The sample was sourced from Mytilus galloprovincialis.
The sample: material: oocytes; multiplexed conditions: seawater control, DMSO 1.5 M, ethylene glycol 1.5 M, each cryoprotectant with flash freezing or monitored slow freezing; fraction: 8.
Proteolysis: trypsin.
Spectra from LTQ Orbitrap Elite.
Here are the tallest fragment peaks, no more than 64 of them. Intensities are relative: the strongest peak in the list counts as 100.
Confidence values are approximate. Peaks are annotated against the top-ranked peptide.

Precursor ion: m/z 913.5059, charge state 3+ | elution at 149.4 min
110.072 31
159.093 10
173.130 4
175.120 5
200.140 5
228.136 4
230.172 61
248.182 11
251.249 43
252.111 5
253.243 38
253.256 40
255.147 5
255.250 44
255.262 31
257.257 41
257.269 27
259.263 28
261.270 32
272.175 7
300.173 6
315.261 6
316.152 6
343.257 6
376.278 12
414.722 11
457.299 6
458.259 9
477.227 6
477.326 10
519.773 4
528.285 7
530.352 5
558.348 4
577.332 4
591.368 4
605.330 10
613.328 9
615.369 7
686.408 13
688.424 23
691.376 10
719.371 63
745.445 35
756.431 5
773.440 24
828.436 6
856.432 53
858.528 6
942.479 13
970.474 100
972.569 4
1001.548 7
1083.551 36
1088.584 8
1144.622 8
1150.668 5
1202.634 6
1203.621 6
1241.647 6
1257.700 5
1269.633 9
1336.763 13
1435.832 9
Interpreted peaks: 376.28 (y1+ +K[TMT6plex]); 477.33 (y2+ +T); 591.37 (y3+ +N); 688.42 (y4+ +P); 745.45 (y5+ +G); 858.53 (y6+ +L); 972.57 (y7+ +N); 1144.62 (y9+ +GD); 1257.70 (y10+ +I); 458.26 (b2+ +[TMT6plex]-NN); 605.33 (b3+ +F); 719.37 (b4+ +N); 856.43 (b5+ +H); 970.47 (b6+ +N); 1083.55 (b7+ +I); 1269.63 (b8+ +W); 477.23 (b6-NH3++); 577.33 (a3+); 691.38 (a4+); 828.44 (a5+); 942.48 (a6+); 1241.65 (a8+); 200.14 (NI-CO internal); 228.14 (NI internal); 252.11 (NH internal); 300.17 (IW internal); 110.07 (H immonium); 159.09 (W immonium); 230.17 (whole tag)
ID: [TMT6plex]-NNFNHNIWIVIGDNLGPNTK[TMT6plex] (almost certain)
Mods: a TMT 6/10/11-plex tag on the N-terminus and a TMT 6/10/11-plex tag on K20 | Theoretical neutral mass: 2737.4706 Da | Precursor error: +9.2 ppm | Matched intensity: 51% | Bond coverage: 16 of 19 | Source protein: Uncharacterized protein (MGAL_10B058600, A0A8B6F3H4) | Location: 421-440 | Organism: Mytilus galloprovincialis | Measured neutral mass: 2737.496 Da
Probable co-eluting peptide: [TMT6plex]-LNTGASIDSNVVWSSK[TMT6plex]SFLPR, 3+, precursor 912.85. Ions: 175.12 (y1+); 272.18 (y2+); 457.30 (b2+); 558.35 (b3+); 615.37 (b4+); 686.41 (b5+); 773.44 (b6+); 1001.55 (b8+); 1088.58 (b9+); 1202.63 (b10+); 1336.76 (y9+); 1435.83 (y10+)